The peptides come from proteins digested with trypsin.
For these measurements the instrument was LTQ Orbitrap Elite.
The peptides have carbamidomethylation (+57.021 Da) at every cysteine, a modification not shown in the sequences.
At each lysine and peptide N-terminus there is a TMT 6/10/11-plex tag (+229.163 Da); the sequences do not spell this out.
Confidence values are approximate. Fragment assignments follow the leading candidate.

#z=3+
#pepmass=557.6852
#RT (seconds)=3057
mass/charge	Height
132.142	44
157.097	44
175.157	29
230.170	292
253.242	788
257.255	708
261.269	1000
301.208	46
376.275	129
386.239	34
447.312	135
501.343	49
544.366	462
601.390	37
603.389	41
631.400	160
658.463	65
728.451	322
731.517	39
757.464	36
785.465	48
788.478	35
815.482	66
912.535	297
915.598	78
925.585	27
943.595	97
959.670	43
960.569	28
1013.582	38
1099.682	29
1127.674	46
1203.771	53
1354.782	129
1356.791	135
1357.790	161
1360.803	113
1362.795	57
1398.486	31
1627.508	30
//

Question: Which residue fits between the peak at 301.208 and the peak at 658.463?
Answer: The spacing comes out at 357.255. That corresponds to lysine (K) with a TMT 6/10/11-plex tag, residue mass 357.258.

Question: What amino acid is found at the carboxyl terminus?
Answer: Lysine, K.

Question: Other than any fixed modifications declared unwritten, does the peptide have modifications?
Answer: None.

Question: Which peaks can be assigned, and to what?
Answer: 376.275 y1 +K, 447.312 y2 +A, 544.366 y3 +P, 631.400 y4 +S, 728.451 y5 +P, 815.482 y6 +S, 912.535 y7 +P, 1013.582 y8 +T, 301.208 b1 +A, 658.463 b2 +K, 943.595 b5 +TPS, 1127.674 b7 +PS, 925.585 b5-H2O, 731.517 a3, 915.598 a5, 1099.682 a7, 230.170 intact tag

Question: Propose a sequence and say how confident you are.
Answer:
- AKTPSPSPAK	99%